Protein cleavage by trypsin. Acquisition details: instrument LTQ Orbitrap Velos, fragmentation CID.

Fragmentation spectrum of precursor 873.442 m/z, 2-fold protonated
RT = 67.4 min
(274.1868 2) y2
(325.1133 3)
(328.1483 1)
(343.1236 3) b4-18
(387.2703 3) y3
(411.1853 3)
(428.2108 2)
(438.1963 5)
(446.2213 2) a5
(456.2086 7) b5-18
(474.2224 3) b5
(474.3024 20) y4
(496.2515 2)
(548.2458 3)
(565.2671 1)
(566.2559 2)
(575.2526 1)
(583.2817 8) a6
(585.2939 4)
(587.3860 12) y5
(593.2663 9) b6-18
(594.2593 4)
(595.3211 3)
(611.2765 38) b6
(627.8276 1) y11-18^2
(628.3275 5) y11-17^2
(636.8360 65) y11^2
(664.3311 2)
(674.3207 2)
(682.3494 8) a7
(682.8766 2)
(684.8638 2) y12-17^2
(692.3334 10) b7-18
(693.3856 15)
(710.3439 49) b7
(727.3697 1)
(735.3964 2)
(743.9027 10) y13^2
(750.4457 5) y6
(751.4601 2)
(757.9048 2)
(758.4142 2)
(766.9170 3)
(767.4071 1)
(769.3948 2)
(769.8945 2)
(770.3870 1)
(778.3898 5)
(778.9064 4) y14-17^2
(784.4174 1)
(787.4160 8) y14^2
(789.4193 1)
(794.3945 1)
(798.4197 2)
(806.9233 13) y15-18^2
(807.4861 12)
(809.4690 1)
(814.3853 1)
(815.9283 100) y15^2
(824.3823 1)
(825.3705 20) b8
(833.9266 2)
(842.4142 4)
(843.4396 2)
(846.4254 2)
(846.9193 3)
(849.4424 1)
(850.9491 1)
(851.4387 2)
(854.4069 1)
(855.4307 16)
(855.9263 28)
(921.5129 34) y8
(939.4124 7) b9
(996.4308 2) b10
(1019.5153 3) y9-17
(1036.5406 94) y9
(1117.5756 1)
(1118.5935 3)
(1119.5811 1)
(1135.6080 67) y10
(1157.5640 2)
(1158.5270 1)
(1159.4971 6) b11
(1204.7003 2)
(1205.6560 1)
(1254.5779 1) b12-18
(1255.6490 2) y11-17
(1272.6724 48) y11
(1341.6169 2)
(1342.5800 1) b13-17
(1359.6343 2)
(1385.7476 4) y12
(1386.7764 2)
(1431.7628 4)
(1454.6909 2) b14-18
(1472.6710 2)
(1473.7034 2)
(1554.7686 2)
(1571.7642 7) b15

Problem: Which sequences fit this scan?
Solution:
- DGSTLHVDNGYISLVR - very high